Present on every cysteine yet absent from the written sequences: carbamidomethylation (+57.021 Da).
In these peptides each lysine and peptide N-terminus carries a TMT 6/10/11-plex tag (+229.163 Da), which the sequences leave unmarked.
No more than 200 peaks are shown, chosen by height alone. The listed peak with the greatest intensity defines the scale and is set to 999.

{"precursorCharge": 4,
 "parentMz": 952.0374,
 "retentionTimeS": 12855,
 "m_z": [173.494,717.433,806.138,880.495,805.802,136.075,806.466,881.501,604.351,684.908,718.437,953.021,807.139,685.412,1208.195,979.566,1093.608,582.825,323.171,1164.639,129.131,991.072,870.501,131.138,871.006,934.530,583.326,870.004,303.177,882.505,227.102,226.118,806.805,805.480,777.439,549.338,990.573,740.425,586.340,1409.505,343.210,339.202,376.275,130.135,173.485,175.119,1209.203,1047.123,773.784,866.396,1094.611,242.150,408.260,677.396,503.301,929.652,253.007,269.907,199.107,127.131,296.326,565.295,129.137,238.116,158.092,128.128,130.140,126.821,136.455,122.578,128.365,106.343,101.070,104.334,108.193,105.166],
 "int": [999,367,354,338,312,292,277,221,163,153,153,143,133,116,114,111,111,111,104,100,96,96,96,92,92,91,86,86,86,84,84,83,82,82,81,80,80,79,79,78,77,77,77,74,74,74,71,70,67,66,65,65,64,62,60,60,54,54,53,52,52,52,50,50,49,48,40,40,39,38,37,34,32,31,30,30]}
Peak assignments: 175.12 -> y1, 343.21 -> y3, 684.91 -> y11^2+, 805.48 -> y13^2+, 870.00 -> y14^2+, 990.57 -> y16^2+, 1047.12 -> y17^2+, 1208.20 -> y20^2+, 805.80 -> y20^3+, 503.30 -> b3, 604.35 -> b4, 717.43 -> b5, 880.50 -> b6, 979.57 -> b7, 1093.61 -> b8, 1164.64 -> b9, 158.09 -> y1-NH3, 740.43 -> y12-NH3^2+, 586.34 -> b4-H2O, 199.11 -> internal PE-CO, 226.12 -> internal PQ, 227.10 -> internal PE, 242.15 -> internal QI, 323.17 -> internal PPQ, 339.20 -> internal PQI, 549.34 -> internal PPQIL, 677.40 -> internal PPQILQ, 101.07 -> Q immonium, 136.08 -> Y immonium, 127.13 -> reporter, 128.13 -> reporter, 129.13 -> reporter, 129.14 -> reporter, 130.14 -> reporter, 130.14 -> reporter, 131.14 -> reporter, 685.41 -> y11^2+ 13C, 718.44 -> b5 13C, 806.14 -> y20^3+ 13C, 806.47 -> y20^3+ 13C2, 806.81 -> y20^3+ 13C3, 870.50 -> y14^2+ 13C, 871.01 -> y14^2+ 13C2, 881.50 -> b6 13C, 882.51 -> b6 13C2, 991.07 -> y16^2+ 13C, 1094.61 -> b8 13C
Best match: SSVTLYVNAPEPPQILQELQPVTVQSGKPAR
Match confidence: near certain
Mods: only the fixed ones
Monoisotopic mass: 3804.1191 Da
Bond coverage: 15 of 30
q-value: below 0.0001
Measured neutral mass: 3804.120 Da
Residues whose order the peaks leave open: S1-V3, P10-E11, P12-Q14, L16-Q17, L19-Q20, P21-K28, P29-A30

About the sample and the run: Species of origin: Sus scrofa domesticus. Sample details: strain: Large White; material: myocardial tissue. Digestion was done with trypsin. Mass spectrometer Orbitrap Fusion, fragmentation HCD.